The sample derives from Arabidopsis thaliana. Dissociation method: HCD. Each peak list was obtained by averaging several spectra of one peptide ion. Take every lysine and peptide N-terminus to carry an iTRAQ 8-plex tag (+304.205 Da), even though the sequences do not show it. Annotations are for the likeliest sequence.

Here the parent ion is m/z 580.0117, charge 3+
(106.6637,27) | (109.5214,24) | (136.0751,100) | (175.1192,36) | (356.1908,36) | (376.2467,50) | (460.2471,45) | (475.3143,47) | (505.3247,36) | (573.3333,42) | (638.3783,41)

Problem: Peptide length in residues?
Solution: Its length is 13 residues.

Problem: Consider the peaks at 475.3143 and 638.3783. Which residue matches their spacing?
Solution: Gap of 163.0640 observed, consistent with residue mass 163.0633 for tyrosine (Y).

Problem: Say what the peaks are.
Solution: 175.1192 -> y1 | 460.2471 -> y4 | 573.3333 -> y5 | 376.2467 -> b1 | 475.3143 -> b2 | 638.3783 -> b3 | 356.1908 -> y3-NH3 | 136.0751 -> imm(Y)

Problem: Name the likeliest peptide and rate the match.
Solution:
* AVYPFAVILSPTR	99%

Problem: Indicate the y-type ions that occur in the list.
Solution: y1, y4 and y5.